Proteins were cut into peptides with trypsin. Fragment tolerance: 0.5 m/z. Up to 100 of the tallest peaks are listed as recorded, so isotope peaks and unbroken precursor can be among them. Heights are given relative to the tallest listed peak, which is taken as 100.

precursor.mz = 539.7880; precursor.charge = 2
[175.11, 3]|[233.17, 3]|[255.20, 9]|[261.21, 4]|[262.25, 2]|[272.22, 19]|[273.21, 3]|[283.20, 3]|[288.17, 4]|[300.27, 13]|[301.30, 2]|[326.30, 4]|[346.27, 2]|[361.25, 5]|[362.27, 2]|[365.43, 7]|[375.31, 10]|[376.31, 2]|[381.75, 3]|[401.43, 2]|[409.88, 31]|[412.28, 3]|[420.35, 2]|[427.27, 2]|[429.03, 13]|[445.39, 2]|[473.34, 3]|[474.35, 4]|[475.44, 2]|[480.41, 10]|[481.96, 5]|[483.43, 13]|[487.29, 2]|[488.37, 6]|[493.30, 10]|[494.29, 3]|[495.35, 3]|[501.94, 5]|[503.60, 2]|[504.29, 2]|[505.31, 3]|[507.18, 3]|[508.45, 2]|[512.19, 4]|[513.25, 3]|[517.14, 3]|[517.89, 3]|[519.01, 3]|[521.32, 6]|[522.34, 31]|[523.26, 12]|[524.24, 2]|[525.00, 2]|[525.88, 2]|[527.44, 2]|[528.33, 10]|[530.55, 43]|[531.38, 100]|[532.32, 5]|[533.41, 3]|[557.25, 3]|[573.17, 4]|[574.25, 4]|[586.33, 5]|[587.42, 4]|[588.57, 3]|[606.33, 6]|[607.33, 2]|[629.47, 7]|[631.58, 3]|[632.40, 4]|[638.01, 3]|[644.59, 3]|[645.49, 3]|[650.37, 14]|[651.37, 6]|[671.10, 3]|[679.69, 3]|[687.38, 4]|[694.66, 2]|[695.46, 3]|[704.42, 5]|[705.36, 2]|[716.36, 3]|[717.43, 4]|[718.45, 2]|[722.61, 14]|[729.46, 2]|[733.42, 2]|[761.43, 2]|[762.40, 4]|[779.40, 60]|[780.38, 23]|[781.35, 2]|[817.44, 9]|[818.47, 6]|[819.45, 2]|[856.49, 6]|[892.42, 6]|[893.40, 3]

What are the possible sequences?
- WLEQFSLR [firm]

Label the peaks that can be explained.
y1 (175.11); a2 (272.22); y2 (288.17); b2 (300.27); y3 (375.31); y3 isotope (376.31); y4-H2O (504.29); y4-NH3 (505.31); y4 (522.34); y4 isotope (523.26); p-H2O^2 (530.55); b4 (557.25); y5-H2O (632.40); y5 (650.37); y5 isotope (651.37); b5-NH3 (687.38); b5 (704.42); b5 isotope (705.36); y6-H2O (761.43); y6-NH3 (762.40); y6 (779.40); y6 isotope (780.38)